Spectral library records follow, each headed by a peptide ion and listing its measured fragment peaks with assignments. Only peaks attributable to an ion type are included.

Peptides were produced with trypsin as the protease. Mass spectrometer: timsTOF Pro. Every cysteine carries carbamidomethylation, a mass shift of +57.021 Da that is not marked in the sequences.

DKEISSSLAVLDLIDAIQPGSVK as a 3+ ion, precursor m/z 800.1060
BEGIN PEAKS
359.191:10 internal SSLA
390.231:5 y4
486.254:17 b4
487.285:40 y5
515.771:12 b10²⁺
516.272:13 b10²⁺+i
615.344:11 y6
629.828:39 b12²⁺
677.365:6 b13-H2O²⁺
710.424:8 y7-H2O
729.340:7 b7-H2O
835.951:8 b16²⁺
842.414:10 b8-H2O
860.432:12 b8
913.467:7 b9-H2O
914.491:100 y9
931.471:54 b9
1027.573:32 y10
1030.537:24 b10
1143.624:6 b11
1255.677:7 y12
1258.648:26 b12
1371.730:37 b13
1599.845:15 b15
END PEAKS
ID confidence: very high